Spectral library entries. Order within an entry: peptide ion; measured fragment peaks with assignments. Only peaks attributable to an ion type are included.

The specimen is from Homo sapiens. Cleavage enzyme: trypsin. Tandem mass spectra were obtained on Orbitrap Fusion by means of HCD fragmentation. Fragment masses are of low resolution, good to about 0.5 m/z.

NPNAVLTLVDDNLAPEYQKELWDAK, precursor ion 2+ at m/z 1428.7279
129.17 / 32 (y1-H2O)
184.22 / 20 (a2)
212.05 / 39 (b2)
309.01 / 20 (b3-NH3)
380.05 / 30 (b4-NH3)
397.25 / 88 (b4)
468.18 / 26 (a5)
479.25 / 57 (b5-NH3)
496.19 / 100 (b5)
497.10 / 31 (b5 M+1)
519.34 / 31 (y4)
592.32 / 38 (b6-NH3)
609.37 / 45 (b6)
632.30 / 26 (y5)
692.35 / 57 (b7-H2O)
693.53 / 29 (b7-H2O M+1)
710.41 / 29 (b7)
761.44 / 30 (y6)
805.53 / 41 (b8-H2O)
823.57 / 30 (b8)
889.54 / 28 (y7)
890.37 / 20 (y7 M+1)
922.42 / 32 (b9)
1074.21 / 19 (y18²⁺)
1355.81 / 20 (b24²⁺)
1406.65 / 88 (y11)
1407.58 / 63 (y11 M+1)
1477.78 / 39 (y12)
1478.77 / 31 (y12 M+1)
Estimated confidence: secure, 99%

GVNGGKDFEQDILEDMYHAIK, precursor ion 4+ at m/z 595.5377
129.06 / 100 (a2 or y1-H2O)
136.03 / 7 (immonium Y)
147.09 / 12 (y1)
157.06 / 21 (b2)
243.13 / 8 (a3 or y2-NH3)
331.31 / 5 (y3)
357.14 / 6 (a5)
439.33 / 6 (y7²⁺)
468.31 / 9 (y4)
560.31 / 12 (y9²⁺)
631.34 / 8 (y5)
758.38 / 18 (b8-NH3)
759.46 / 7 (b8-NH3 M+1)
762.42 / 8 (y6)
860.35 / 8 (y7-NH3)
877.39 / 30 (y7)
878.41 / 12 (y7 M+1)
1006.47 / 28 (y8)
1007.45 / 17 (y8 M+1)
1119.53 / 22 (y9)
1120.51 / 16 (y9 M+1)
1232.58 / 3 (y10)
Estimated confidence: secure, 99%